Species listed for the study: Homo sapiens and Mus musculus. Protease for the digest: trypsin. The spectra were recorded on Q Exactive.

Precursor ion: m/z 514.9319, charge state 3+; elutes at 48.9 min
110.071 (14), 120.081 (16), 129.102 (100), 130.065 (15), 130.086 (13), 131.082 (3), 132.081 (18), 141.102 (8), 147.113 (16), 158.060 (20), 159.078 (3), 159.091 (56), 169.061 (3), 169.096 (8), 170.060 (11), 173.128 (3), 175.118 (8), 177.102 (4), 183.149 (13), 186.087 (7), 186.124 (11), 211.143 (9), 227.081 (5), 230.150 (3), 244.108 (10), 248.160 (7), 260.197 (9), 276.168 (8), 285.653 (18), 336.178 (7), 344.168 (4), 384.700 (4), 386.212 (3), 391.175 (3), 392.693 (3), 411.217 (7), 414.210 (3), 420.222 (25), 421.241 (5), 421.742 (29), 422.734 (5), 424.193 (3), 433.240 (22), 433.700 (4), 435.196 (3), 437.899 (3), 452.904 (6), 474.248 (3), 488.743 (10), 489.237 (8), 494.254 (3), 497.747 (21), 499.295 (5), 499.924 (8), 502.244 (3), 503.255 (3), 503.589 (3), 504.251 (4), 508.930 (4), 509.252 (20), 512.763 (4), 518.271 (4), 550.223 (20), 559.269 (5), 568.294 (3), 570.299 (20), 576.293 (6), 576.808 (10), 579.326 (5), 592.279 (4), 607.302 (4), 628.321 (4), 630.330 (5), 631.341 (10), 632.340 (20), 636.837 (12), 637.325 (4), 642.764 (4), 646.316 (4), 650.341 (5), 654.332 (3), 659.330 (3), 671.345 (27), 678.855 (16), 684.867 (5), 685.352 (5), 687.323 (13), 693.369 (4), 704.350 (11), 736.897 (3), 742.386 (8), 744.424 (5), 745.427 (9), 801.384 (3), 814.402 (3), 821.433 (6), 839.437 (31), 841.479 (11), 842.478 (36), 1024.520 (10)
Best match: WGFKGQPATHGQTK
Certainty: 0.99
Not ruled out: n/a
Mods: none
Monoisotopic mass: 1541.7739 Da
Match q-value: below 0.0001
From protein: Large ribosomal subunit protein uL3m (MRPL3, P09001)
Protein positions: 222-235
Precursor neutral mass: 1541.774 Da
Residues whose order the peaks leave open: G11-Q12
Peak labels: y1 = 147.11; y2 = 248.16; y4 = 433.24; y5 = 570.30; y5^2+ = 285.65; y6 = 671.35; y6^2+ = 336.18; y7 = 742.39; y8 = 839.44; y8^2+ = 420.22; y10 = 1024.52; y10^2+ = 512.76; y11^2+ = 576.81; y12^2+ = 650.34; y13^2+ = 678.86; y13^3+ = 452.90; b2 = 244.11; b3 = 391.18; b5 = 576.29; b6 = 704.35; y1-H2O = 129.10; y1-NH3 = 130.09; y2-H2O = 230.15; y8-H2O = 821.43; y8-H2O^2+ = 411.22; y10-NH3^2+ = 504.25; y11-NH3^2+ = 568.29; b4-NH3 = 502.24; b5-NH3 = 559.27; b6-NH3 = 687.32; b6-NH3^2+ = 344.17; b7-NH3^2+ = 392.69; prec-H2O^3+ = 508.93; prec-NH3^3+ = 509.25; internal PA-CO = 141.10; internal PA = 169.10; internal GQ = 186.09; internal KG = 186.12; internal THGQ = 424.19; imm. H = 110.07; imm. F = 120.08; imm. W = 159.09